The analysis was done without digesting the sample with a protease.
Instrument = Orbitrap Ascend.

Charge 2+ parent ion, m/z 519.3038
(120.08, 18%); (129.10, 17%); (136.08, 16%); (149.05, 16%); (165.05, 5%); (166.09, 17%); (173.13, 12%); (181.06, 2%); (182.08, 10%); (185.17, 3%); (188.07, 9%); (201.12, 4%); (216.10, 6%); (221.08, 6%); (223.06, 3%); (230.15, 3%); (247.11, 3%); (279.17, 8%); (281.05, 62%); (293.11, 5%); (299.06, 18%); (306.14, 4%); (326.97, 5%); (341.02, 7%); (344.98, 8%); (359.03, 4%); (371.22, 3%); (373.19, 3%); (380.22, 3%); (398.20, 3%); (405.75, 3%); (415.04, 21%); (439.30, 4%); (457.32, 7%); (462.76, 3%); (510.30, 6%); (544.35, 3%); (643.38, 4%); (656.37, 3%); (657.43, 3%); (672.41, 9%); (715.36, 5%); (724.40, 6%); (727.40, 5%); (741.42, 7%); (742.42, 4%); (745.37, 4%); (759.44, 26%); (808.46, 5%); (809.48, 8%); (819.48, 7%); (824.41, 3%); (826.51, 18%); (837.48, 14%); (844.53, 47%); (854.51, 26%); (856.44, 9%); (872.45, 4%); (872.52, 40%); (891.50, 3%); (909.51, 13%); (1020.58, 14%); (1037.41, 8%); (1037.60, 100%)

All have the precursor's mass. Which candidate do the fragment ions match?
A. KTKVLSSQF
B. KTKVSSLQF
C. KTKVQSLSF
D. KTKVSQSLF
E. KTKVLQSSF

The answer is D. Matched b and y ions: 7 for A, 7 for B, 7 for C, 11 for D and 6 for E.

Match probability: 99%
What each peak is: 166.09 is y1 +F; 279.17 is y2 +L; 808.46 is y7; 909.51 is y8 +T; 230.15 is b2 +KT; 457.32 is b4 +KV; 544.35 is b5 +S; 672.41 is b6 +Q; 759.44 is b7 +S; 380.22 is b7 2+; 872.52 is b8 +L; 891.50 is y8-H2O; 439.30 is b4-H2O; 741.42 is b7-H2O; 742.42 is b7-NH3; 371.22 is b7-H2O 2+; 854.51 is b8-H2O; 844.53 is a8; 510.30 is precursor-H2O 2+; 1037.60 is precursor; 120.08 is immonium F